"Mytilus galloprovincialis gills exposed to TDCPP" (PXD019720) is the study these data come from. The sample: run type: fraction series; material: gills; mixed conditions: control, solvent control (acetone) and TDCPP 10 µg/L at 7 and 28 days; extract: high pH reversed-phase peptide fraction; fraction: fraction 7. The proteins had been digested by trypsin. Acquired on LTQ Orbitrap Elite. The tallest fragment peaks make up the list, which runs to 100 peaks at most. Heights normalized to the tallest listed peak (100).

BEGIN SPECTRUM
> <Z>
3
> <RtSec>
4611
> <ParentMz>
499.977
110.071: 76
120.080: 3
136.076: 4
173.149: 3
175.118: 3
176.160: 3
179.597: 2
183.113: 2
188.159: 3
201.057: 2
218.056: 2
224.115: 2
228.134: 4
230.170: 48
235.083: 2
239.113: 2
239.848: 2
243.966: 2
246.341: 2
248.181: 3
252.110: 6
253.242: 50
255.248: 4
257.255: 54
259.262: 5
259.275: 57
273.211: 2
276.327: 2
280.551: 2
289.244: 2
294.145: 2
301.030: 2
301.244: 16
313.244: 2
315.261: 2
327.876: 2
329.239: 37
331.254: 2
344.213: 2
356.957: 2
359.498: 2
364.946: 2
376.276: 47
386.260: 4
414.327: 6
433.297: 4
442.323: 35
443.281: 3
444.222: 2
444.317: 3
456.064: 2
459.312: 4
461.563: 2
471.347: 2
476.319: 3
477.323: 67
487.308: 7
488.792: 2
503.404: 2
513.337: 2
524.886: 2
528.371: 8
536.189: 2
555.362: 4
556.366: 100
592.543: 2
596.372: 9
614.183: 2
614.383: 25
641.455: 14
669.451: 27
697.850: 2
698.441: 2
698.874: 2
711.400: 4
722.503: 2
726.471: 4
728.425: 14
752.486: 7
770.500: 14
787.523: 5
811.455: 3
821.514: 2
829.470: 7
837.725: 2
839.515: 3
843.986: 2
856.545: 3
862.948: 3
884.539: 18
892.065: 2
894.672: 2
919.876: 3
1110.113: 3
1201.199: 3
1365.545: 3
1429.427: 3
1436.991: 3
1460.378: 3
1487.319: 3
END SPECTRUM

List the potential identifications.
1) (tmt)-VINITNHTK(tmt), 99%

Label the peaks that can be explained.
- 110.071: immonium H
- 224.115: internal NH-28
- 228.134: internal IN
- 230.170: cleaved tag
- 239.113: internal HT
- 252.110: internal NH
- 301.244: a1
- 329.239: b1
- 376.276: y1
- 414.327: a2
- 442.323: b2
- 459.312: y2-18
- 477.323: y2
- 528.371: a3
- 556.366: b3
- 596.372: y3-18
- 614.383: y3
- 641.455: a4
- 669.451: b4
- 711.400: y4-17
- 728.425: y4
- 752.486: b5-18
- 770.500: b5
- 811.455: y5-18
- 829.470: y5
- 856.545: a6
- 884.539: b6

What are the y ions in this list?
y1, y2, y3, y4 and y5.

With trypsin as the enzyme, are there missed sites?
Zero missed sites.

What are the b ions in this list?
b1, b2, b3, b4, b5 and b6.

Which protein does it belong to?
MSP domain-containing protein (MGAL_10B081579, A0A8B6GKV7), residues 568 to 576.